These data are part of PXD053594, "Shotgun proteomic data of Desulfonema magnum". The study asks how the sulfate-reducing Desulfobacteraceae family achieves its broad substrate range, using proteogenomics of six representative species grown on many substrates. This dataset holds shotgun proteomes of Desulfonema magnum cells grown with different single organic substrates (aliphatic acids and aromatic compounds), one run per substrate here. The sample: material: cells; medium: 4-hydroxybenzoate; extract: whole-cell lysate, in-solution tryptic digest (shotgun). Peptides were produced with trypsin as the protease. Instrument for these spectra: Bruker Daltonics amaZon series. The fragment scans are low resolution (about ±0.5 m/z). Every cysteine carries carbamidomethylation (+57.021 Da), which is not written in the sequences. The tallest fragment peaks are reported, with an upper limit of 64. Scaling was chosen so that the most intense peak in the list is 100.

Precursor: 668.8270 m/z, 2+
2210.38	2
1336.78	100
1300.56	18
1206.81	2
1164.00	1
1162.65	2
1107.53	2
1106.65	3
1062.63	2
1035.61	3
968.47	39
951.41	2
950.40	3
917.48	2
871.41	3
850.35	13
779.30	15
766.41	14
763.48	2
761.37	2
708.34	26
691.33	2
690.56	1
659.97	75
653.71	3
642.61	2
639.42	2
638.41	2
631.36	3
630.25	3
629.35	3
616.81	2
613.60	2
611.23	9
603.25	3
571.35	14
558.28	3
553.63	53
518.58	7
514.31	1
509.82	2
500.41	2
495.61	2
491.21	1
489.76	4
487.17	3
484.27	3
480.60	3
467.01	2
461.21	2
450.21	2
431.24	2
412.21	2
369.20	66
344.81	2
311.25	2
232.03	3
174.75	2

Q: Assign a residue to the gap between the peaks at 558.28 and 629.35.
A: Here the gap is 71.07, a match for alanine (A) with its residue mass of 71.04.

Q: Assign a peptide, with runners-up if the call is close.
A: MVAGGAAAHSDHGR (99%)

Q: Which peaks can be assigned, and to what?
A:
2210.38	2 unassigned
1336.78	100 unassigned
1300.56	18 unassigned
1206.81	2 unassigned
1164.00	1 unassigned
1162.65	2 unassigned
1107.53	2 y12 isotope
1106.65	3 y12
1062.63	2 unassigned
1035.61	3 y11
968.47	39 b11
951.41	2 unassigned
950.40	3 b11-H2O
917.48	2 unassigned
871.41	3 unassigned
850.35	13 y8
779.30	15 y7
766.41	14 b9
763.48	2 unassigned
761.37	2 y7-H2O
708.34	26 y6
691.33	2 y6-NH3
690.56	1 unassigned
659.97	75 parent-H2O 2+
653.71	3 unassigned
642.61	2 unassigned
639.42	2 unassigned
638.41	2 unassigned
631.36	3 unassigned
630.25	3 unassigned
629.35	3 b8
616.81	2 unassigned
613.60	2 unassigned
611.23	9 b8-H2O
603.25	3 y13 2+
571.35	14 y5
558.28	3 b7
553.63	53 y12 2+ or b12 2+
518.58	7 y11 2+
514.31	1 unassigned
509.82	2 unassigned
500.41	2 unassigned
495.61	2 unassigned
491.21	1 unassigned
489.76	4 y10 2+
487.17	3 b6
484.27	3 y4
480.60	3 unassigned
467.01	2 unassigned
461.21	2 y9 2+
450.21	2 unassigned
431.24	2 unassigned
412.21	2 unassigned
369.20	66 y3
344.81	2 unassigned
311.25	2 unassigned
232.03	3 y2
174.75	2 unassigned

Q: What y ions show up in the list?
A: y2, y3, y4, y5, y6, y7, y8, y9, y10, y11, y12 and y13.

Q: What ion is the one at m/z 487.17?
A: For m/z 487.17, the assignment is b6: the first 6 residues (MVAGGA), charge 1+.

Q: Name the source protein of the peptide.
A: Carbon monoxide dehydrogenase (cdhA1, A0A975BHE3), residues 103 to 116.

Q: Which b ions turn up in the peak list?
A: b6, b7, b8, b9 and b11.